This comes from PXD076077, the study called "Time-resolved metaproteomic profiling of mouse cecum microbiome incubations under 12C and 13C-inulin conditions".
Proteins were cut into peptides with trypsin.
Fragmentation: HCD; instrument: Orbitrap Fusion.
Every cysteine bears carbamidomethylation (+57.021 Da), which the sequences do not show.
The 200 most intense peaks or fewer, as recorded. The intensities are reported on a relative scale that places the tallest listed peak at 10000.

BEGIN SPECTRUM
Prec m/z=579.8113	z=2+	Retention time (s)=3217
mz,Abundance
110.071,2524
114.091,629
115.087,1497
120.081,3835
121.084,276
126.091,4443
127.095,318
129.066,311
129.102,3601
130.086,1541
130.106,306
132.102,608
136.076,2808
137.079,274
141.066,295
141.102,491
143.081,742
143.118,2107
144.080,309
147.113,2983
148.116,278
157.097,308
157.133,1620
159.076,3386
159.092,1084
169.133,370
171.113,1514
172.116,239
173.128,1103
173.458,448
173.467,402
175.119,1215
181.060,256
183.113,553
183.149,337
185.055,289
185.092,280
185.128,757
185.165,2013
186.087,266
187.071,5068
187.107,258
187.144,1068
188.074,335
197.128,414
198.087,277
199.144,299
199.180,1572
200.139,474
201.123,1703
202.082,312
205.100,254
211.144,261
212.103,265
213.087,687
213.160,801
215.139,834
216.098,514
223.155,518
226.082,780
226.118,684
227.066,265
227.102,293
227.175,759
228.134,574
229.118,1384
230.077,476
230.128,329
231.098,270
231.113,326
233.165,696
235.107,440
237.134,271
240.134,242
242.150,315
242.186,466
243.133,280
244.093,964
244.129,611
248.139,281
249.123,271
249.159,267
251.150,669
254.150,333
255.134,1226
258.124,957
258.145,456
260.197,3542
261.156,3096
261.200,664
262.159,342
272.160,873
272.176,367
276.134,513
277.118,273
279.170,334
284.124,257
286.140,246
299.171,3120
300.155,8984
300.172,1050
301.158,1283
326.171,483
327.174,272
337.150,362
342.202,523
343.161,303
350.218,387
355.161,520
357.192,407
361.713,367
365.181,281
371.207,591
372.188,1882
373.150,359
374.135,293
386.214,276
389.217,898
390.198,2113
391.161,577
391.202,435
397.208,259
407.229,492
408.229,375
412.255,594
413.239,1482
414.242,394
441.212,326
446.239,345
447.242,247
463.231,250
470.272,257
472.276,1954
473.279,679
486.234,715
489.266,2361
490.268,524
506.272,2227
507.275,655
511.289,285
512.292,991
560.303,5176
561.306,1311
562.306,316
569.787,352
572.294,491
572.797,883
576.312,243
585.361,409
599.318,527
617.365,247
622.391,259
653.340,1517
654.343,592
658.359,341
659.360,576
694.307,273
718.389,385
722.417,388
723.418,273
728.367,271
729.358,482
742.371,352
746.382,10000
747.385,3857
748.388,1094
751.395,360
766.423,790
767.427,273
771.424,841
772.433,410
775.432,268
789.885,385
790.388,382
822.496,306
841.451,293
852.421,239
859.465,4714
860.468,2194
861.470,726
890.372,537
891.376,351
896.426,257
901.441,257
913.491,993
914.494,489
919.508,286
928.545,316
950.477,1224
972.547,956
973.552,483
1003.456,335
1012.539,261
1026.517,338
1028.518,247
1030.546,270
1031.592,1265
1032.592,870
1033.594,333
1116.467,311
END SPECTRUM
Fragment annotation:
- 129.102: y(1)-H2O
- 130.086: y(1)-NH3
- 130.106: y(1)-H2O isotope
- 143.118: int AV-CO
- 147.113: y(1)
- 148.116: y(1) isotope
- 157.133: int AL-CO
- 159.076: a(2)
- 159.092: immonium W
- 171.113: int AV
- 172.116: int AV isotope
- 185.128: int AL
- 187.071: b(2)
- 188.074: b(2) isotope
- 199.180: int LL-CO
- 201.123: int VE-CO
- 216.098: int EN-CO
- 226.082: int EN-H2O
- 227.175: int LL
- 229.118: int VE
- 230.128: int WA-CO
- 244.093: int EN
- 244.129: y(2)-NH3
- 258.124: int WA
- 261.156: y(2)
- 262.159: y(2) isotope
- 272.160: a(3)
- 272.176: int LW-CO
- 300.155: b(3)
- 300.172: int LW
- 301.158: b(3) isotope
- 343.161: int VEN
- 357.192: int WAV
- 365.181: y(6)-NH3²⁺
- 371.207: int LWA
- 372.188: y(3)-H2O
- 390.198: y(3)
- 391.202: y(3) isotope
- 413.239: b(4)
- 414.242: b(4) isotope
- 470.272: int LWAV
- 486.234: int WAVE
- 489.266: y(4)
- 490.268: y(4) isotope
- 560.303: y(5)
- 561.306: y(5) isotope
- 562.306: y(5) 2nd isotope
- 599.318: b(5)
- 728.367: y(6)-H2O
- 729.358: y(6)-NH3
- 746.382: y(6)
- 747.385: y(6) isotope
- 748.388: y(6) 2nd isotope
- 841.451: y(7)-H2O
- 859.465: y(7)
- 860.468: y(7) isotope
- 861.470: y(7) 2nd isotope
- 972.547: y(8)
- 973.552: y(8) isotope
Leading candidate: DALLWAVENK - firm
PTMs: none
Elemental formula: C53H83N13O16
Calculated mass: 1157.6081 Da
Error: -0.0 ppm
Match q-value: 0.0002
Stretches of unproven order: D1-A2